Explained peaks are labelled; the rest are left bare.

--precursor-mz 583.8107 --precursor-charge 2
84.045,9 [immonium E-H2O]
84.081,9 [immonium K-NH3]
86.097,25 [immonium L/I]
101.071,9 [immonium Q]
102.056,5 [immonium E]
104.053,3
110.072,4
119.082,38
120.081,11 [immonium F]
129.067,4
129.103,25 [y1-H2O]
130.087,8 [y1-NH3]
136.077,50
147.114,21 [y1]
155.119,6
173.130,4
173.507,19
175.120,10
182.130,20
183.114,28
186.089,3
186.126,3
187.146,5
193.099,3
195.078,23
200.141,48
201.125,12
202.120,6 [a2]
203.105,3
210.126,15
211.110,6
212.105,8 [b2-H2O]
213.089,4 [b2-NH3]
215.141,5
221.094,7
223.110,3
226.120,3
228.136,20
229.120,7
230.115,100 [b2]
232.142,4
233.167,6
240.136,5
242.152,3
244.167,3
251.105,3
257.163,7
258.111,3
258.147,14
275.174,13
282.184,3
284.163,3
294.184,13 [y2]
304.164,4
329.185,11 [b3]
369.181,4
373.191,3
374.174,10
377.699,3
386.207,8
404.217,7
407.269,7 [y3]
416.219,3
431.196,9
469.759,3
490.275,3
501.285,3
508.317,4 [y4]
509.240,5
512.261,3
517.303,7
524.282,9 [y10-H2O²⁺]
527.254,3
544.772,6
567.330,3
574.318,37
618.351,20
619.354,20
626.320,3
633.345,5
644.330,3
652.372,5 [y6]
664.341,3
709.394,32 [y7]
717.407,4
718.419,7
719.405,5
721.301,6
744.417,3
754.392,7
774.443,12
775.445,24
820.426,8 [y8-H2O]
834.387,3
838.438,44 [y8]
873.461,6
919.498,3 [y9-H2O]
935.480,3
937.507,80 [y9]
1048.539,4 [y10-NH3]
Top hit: TQVEGGSTLFK (0.99)
Modified residues: none
Monoisotopic mass: 1165.5979 Da
Precursor error: +7.7 ppm
Bonds covered: 8 of 10
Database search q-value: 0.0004
Protein: Asparagine--tRNA ligase, cytoplasmic (DED81, P38707)
Protein's organism: Saccharomyces cerevisiae
Precursor neutral mass: 1165.607 Da
Order taken from the database: T1-Q2, G6-S7

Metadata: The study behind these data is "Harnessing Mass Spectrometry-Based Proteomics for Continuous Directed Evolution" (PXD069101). Sample organism: Saccharomyces cerevisiae. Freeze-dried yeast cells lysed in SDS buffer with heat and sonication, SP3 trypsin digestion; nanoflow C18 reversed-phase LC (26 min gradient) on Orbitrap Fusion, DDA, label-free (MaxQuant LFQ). The sample: method: nano C18 LC, Orbitrap Fusion DDA, label-free. Protein cleavage by trypsin. Fragmentation technique: HCD.